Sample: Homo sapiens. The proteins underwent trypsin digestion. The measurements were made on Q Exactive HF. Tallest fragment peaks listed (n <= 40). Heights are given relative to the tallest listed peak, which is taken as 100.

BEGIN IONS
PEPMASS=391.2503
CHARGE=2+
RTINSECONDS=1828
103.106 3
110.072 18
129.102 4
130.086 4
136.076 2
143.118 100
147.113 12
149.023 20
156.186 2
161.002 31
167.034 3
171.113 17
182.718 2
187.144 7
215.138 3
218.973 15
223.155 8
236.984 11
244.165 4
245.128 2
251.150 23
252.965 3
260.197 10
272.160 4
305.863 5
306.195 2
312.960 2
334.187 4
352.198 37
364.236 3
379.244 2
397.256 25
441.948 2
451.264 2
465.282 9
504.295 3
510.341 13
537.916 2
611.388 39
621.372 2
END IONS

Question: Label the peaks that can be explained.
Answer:
147.113,y1
260.197,y2
397.256,y3
510.341,y4
611.388,y5
306.195,y5++
171.113,b2
272.160,b3
129.102,y1-H2O
130.086,y1-NH3
379.244,y3-H2O
504.295,b5-H2O
143.118,a2
244.165,a3
187.144,int(LT-CO)
215.138,int(LT)
223.155,int(LH-CO)
251.150,int(LH)
334.187,int(TLH-H2O)
352.198,int(TLH)
364.236,int(LHL)
465.282,int(LTLH)
110.072,imm H

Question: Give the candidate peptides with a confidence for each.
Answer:
  GLTLHLK	98%

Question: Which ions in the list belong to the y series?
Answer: y1, y2, y3, y4 and y5.

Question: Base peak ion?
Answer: m/z 143.118 corresponds to a2, i.e. the first 2 residues (GL), charge 1+, minus CO.

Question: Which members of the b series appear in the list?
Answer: b2 and b3.

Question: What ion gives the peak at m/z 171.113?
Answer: The ion at m/z 171.113 is b2, corresponding to the first 2 residues (GL), charge 1+.